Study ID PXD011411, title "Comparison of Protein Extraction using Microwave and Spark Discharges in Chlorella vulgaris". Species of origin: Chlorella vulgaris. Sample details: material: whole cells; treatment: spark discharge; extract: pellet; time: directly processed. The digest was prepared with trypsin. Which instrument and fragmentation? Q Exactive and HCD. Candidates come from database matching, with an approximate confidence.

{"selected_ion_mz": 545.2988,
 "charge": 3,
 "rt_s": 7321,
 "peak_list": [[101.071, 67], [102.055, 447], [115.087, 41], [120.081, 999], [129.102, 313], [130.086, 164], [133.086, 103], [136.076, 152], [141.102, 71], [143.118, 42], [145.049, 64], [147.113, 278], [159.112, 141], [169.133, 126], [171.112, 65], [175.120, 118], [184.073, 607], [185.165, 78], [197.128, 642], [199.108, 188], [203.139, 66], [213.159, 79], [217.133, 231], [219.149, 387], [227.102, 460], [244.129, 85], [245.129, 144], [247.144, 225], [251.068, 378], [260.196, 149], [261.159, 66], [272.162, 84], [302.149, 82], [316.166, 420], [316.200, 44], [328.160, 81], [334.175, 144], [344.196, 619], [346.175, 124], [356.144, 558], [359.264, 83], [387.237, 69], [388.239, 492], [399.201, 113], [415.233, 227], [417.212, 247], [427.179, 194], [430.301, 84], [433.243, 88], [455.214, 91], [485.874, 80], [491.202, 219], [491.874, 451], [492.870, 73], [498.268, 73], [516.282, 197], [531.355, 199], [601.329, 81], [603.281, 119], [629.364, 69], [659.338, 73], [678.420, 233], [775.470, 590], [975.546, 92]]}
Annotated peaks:
mz,ion
147.11,y1
260.20,y2
359.26,y3
430.30,y4
678.42,y6
775.47,y7
388.24,y7^2
975.55,y9
601.33,y11^2
247.14,b2
334.18,b3
433.24,b4
659.34,b6
129.10,y1-H2O
130.09,y1-NH3
316.17,b3-H2O
415.23,b4-H2O
219.15,a2
272.16,int. TAV
346.18,int. PFT
356.14,int. PEE
417.21,int. APFT
427.18,int. PEEA
455.21,int. VPEE
516.28,int. PFTAV
629.36,int. PFTAVL
102.06,immonium E
120.08,immonium F
Leading candidate: VFSVPEEAPFTAVLK
How sure: very high
Modifications: none
Formula: C78H120N16O22
Theoretical neutral mass: 1632.8763 Da
Matched intensity: 53%
Bond coverage: 10 of 14
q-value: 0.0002
Protein: Ubiquitin-fold modifier 1 (D9Q98_000309, A0A9D4TXY9)
Order not fixed by the main ion series: V1-F2, P5-E6, E7-A8, F10-T11